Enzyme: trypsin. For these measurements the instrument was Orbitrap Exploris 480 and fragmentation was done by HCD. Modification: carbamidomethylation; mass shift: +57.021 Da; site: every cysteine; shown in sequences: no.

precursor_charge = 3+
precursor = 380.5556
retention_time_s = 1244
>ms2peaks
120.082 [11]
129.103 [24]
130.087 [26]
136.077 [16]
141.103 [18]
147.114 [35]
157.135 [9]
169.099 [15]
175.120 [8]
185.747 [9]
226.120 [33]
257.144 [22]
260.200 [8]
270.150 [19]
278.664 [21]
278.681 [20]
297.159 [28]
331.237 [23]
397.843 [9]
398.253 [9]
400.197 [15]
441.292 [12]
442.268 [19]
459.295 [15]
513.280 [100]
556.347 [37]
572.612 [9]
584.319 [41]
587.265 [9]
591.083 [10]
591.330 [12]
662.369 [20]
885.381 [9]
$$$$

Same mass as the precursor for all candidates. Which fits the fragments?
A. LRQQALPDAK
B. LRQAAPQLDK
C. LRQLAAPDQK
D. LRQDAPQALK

D = LRQDAPQALK.

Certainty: high
Peak labels: 147.114 [y1 +K]; 260.200 [y2 +L]; 331.237 [y3 +A]; 459.295 [y4 +Q]; 556.347 [y5 +P]; 278.681 [y5^2]; 398.253 [b3 +LRQ]; 513.280 [b4 +D]; 257.144 [b4^2]; 584.319 [b5 +A]; 129.103 [y1-H2O]; 130.087 [y1-NH3]; 442.268 [y4-NH3]; 141.103 [AP-CO internal]; 169.099 [AP internal]; 226.120 [PQ internal]; 297.159 [APQ internal]; 400.197 [RQD internal]